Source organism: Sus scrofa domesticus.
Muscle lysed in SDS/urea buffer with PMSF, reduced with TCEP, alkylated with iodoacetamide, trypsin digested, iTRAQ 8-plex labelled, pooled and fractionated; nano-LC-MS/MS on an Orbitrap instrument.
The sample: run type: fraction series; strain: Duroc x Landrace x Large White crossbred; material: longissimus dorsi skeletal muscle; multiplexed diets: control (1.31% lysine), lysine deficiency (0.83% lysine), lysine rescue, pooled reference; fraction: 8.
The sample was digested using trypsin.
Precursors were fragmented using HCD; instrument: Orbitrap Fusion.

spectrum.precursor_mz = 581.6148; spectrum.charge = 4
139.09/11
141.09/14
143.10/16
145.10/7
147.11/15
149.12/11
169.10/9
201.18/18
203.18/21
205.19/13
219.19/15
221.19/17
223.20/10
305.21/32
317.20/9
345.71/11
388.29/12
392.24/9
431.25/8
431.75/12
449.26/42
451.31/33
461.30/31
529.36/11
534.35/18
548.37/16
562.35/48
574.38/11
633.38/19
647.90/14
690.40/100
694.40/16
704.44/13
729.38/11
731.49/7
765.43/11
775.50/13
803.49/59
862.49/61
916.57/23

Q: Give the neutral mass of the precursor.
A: 2322.430 Da, which is the difference m/z − 1.00728 multiplied by 4.

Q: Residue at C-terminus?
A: Lysine, symbol K.

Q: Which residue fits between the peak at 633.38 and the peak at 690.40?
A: Delta = 57.02; match: glycine (G) (residue mass 57.02).

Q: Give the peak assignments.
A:
m/z 451.31: y1
m/z 694.40: y3
m/z 765.43: y4
m/z 862.49: y5
m/z 431.75: y5++
m/z 647.90: y6++
m/z 704.44: y7++
m/z 392.24: b1
m/z 449.26: b2
m/z 562.35: b3
m/z 633.38: b4
m/z 690.40: b5
m/z 803.49: b6
m/z 916.57: b7
m/z 431.25: b2-H2O
m/z 534.35: a3
m/z 775.50: a6
m/z 169.10: internal-PA

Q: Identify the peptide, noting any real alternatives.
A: (+304.21)-SGIAGLLLK(+304.21)PANEK(+304.21), probability 99%

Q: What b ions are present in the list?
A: b1, b2, b3, b4, b5, b6 and b7.

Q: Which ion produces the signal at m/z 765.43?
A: At m/z 765.43: y4, corresponding to the last 4 residues (ANEK), charge 1+.